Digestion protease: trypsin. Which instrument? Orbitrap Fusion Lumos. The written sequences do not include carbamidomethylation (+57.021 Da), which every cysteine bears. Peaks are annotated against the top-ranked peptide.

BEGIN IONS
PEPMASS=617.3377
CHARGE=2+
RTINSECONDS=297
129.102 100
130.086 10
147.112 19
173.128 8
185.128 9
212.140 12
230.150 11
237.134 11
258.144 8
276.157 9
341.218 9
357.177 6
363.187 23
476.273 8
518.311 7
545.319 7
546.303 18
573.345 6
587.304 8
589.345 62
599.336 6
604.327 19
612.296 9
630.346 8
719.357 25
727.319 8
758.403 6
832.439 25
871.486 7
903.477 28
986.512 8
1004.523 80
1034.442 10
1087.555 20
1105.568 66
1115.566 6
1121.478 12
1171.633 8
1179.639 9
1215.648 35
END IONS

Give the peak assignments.
129.102 y1-H2O; 130.086 y1-NH3; 147.112 y1; 185.128 internal AL; 212.140 b2-H2O; 230.150 b2; 258.144 y2-H2O; 276.157 y2; 357.177 internal LDQ; 363.187 y3; 476.273 y4; 587.304 y5-NH3; 604.327 y5; 630.346 b6; 719.357 y6; 758.403 b7; 832.439 y7; 871.486 b8; 903.477 y8; 986.512 y9-H2O; 1004.523 y9; 1087.555 b10; 1105.568 y10

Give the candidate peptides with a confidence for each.
1) KTTALDQLSEK, 0.99

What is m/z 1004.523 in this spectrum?
That's y9 at m/z 1004.523, in other words the last 9 residues (TALDQLSEK), charge 1+.

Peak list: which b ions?
b2, b6, b7, b8 and b10.